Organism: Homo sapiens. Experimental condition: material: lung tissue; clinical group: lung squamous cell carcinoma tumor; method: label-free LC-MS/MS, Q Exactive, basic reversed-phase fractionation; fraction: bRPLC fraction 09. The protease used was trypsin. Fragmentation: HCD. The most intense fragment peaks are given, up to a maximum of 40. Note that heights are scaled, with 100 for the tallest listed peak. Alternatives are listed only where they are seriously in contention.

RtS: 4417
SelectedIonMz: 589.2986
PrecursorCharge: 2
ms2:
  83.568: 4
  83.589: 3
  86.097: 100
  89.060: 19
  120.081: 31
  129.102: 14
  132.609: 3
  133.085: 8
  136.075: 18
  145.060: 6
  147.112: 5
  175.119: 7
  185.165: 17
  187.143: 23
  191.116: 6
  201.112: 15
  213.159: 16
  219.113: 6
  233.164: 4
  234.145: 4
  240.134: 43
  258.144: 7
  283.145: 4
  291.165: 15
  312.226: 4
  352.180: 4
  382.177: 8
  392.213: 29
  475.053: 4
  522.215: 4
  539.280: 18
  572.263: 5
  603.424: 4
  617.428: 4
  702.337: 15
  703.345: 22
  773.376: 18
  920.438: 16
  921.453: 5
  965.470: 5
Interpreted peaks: 86.097 imm L/I; 120.081 imm F; 129.102 y1-H2O; 136.075 imm Y; 145.060 b1; 147.112 y1; 191.116 internal FA-CO; 219.113 internal FA; 234.145 y2; 240.134 b2-H2O; 258.144 b2; 291.165 y3; 382.177 internal FAY; 392.213 y4; 539.280 y5; 702.337 y6; 773.376 y7
Peptide candidates:
1) [Carbamyl]-TIFAYFTGSK (confidence 0.99)
Modifications: carbamylation on the N-terminus | Error: +1.0 ppm | Share of listed intensity explained: 63% | Bonds covered: 9 of 9 | Protein: Thioredoxin domain-containing protein 17 (TXNDC17, Q9BRA2) | Residues: 26-35 | Precursor neutral mass: 1176.583 Da